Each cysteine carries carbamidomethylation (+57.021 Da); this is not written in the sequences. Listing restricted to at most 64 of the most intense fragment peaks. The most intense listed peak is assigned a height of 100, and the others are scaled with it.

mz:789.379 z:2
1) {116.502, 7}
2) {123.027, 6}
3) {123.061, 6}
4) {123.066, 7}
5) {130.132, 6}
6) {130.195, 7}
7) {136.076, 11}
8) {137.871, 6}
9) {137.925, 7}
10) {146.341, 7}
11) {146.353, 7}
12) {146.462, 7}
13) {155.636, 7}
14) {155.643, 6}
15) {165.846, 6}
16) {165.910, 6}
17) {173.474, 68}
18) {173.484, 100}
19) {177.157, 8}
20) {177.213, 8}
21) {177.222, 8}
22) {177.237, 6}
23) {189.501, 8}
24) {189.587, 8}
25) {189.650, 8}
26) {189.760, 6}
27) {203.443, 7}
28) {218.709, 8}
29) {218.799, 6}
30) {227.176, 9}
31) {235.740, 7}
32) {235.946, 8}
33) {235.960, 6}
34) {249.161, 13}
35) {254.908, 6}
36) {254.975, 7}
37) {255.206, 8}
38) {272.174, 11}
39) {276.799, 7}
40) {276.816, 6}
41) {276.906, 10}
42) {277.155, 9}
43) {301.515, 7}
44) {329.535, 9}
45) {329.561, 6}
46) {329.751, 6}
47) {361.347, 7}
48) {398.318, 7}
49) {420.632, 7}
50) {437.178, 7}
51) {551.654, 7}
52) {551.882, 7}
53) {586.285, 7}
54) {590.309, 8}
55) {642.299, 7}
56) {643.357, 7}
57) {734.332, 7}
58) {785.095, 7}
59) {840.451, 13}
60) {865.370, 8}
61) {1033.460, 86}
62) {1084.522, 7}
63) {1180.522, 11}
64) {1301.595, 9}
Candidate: LLGNFPAMTGGSCPR (prob. 90%)
Monoisotopic mass: 1576.7490 Da
Cleavages seen: 6 of 14
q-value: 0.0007
Protein match: Anthranilate synthase, glutamine amidotransferase component (trpG, Q72EV2)
Organism: Nitratidesulfovibrio vulgaris
Measured neutral mass: 1576.743 Da
Peak identities: 272.174 (y2 +PR), 734.332 (y7), 865.370 (y8 +M), 1033.460 (y10 +PA), 1180.522 (y11 +F), 227.176 (b2 +LL)

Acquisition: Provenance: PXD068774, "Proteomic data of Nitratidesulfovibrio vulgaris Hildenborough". The sample analysed here came from Nitratidesulfovibrio vulgaris str. Hildenborough. Experimental condition: strain: Hildenborough DSM 644; material: whole cell pellet; treatment: no sulfamethoxazole; dose: 0 µM; medium: hydrogen, acetate, sulfate; time: day 31, late stationary phase; extract: tryptic digest of crude extract. Proteolysis: trypsin. Tandem mass spectra were obtained on Orbitrap Fusion by means of HCD fragmentation.